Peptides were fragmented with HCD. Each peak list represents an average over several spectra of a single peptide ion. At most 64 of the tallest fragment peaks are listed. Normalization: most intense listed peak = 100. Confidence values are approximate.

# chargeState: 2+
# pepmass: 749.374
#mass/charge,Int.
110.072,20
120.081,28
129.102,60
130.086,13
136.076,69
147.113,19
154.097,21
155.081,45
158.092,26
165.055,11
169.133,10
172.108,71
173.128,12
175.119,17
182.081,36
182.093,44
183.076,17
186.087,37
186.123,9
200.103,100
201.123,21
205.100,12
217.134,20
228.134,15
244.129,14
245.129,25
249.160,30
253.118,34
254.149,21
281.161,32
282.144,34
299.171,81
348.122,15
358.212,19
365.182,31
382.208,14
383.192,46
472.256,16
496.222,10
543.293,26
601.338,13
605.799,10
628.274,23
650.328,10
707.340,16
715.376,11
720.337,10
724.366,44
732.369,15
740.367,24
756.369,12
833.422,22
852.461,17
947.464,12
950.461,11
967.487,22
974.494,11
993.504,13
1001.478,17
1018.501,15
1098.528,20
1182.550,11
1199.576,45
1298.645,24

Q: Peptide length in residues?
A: Peptide length = 13 residues.

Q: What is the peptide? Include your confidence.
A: QAVTMDKPFLNAY (confident)

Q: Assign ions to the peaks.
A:
182.081 → y1
253.118 → y2
724.366 → y6
852.461 → y7
967.487 → y8
1098.528 → y9
1199.576 → y10
1298.645 → y11
200.103 → b2
299.171 → b3
1018.501 → b9
707.340 → y6-NH3
950.461 → y8-NH3
1182.550 → y10-NH3
182.093 → b2-H2O
183.076 → b2-NH3
281.161 → b3-H2O
282.144 → b3-NH3
382.208 → b4-H2O
383.192 → b4-NH3
628.274 → b6-H2O
756.369 → b7-H2O
1001.478 → b9-NH3
650.328 → b12-NH3(2+)
172.108 → a2
740.367 → p-H2O(2+)
158.092 → internal NA-CO
173.128 → internal VT-CO
186.087 → internal NA
201.123 → internal VT
217.134 → internal PF-CO
228.134 → internal LN
244.129 → internal DK
245.129 → internal PF
348.122 → internal TMD
358.212 → internal PFL
472.256 → internal PFLN
543.293 → internal PFLNA
120.081 → immonium F
136.076 → immonium Y

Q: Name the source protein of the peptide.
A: Malate synthase A (aceB, P08997), residues 299 to 311.